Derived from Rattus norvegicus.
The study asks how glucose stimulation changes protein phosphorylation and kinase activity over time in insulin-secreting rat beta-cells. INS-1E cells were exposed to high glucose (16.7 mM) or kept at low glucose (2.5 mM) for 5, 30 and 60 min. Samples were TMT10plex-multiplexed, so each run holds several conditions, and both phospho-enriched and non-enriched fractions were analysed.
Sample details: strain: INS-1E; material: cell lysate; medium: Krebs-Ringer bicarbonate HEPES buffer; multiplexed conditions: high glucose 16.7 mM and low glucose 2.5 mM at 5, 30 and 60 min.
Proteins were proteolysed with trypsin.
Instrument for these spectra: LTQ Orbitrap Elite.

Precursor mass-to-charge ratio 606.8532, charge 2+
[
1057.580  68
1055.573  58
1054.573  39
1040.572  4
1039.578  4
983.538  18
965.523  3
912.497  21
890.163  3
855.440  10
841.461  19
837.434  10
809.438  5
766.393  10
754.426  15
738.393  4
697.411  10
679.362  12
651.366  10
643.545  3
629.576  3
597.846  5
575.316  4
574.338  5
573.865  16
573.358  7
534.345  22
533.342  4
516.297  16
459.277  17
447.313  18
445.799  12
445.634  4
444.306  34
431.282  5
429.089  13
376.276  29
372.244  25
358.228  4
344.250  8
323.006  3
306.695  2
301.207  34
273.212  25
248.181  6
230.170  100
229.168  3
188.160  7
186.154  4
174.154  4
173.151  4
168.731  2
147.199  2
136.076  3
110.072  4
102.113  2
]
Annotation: [(376.276, "y1 +K[TMT6plex]"), (447.313, "y2 +A"), (534.345, "y3 +S"), (697.411, "y4 +Y"), (754.426, "y5 +G"), (841.461, "y6 +S"), (912.497, "y7 +A"), (301.207, "b1 +[TMT6plex]-A"), (372.244, "b2 +A"), (459.277, "b3 +S"), (516.297, "b4 +G"), (679.362, "b5 +Y"), (766.393, "b6 +S"), (837.434, "b7 +A"), (273.212, "a1"), (344.250, "a2"), (431.282, "a3"), (651.366, "a5"), (738.393, "a6"), (809.438, "a7"), (597.846, "prec-H2O^2"), (136.076, "imm. Y"), (230.170, "cleaved tag")]
Ranked matches:
- [TMT6plex]-AASGYSAK[TMT6plex] (confidence 0.99)
Elemental formula: C48[13C]8H91N11[15N]2O16 | Calculated mass: 1211.6916 Da | Mass error: +0.2 ppm | Share of listed intensity explained: 54% | Backbone bonds with an ion: 7 of 7 | Precursor neutral mass: 1211.692 Da | Order not shown by the fragments: none